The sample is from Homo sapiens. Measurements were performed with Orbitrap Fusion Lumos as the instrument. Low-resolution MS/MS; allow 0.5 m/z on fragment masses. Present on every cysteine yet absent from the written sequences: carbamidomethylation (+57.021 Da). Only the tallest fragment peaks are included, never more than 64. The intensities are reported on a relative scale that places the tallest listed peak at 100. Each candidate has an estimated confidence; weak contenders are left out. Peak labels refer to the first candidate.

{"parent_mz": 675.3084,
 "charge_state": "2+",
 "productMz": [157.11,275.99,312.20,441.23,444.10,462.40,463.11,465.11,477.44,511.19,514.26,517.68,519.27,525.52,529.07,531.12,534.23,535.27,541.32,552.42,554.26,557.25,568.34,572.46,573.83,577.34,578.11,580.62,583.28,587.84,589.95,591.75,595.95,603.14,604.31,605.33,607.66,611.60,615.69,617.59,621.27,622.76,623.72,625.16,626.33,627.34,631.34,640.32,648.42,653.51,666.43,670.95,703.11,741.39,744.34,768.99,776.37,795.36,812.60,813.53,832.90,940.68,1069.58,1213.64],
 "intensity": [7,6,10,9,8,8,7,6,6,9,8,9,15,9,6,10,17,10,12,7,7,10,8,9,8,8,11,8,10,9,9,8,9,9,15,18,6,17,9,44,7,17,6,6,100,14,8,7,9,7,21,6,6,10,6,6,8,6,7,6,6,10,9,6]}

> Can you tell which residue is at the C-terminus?
That is lysine (K).

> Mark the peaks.
626.33 (precursor-H3PO4++) | 666.43 (precursor-H2O++) | 940.68 (y8+) | 741.39 (y6+) | 312.20 (b3-H3PO4+) | 1069.58 (y9+) | 511.19 (b5-H3PO4+) | 812.60 (y7+) | 640.32 (b6-H3PO4+) | 795.36 (y7-NH3+)

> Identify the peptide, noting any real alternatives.
S(+79.97)IEQAEEAHKK
Chance of being right: 0.99

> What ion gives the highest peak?
Peak m/z 626.33 -> precursor-H3PO4++: the whole peptide after loss of phosphoric acid.

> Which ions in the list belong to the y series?
y6, y7, y8 and y9.

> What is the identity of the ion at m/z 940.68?
Ion y8+ is the peak at m/z 940.68: the last 8 residues (QAEEAHKK), charge 1+.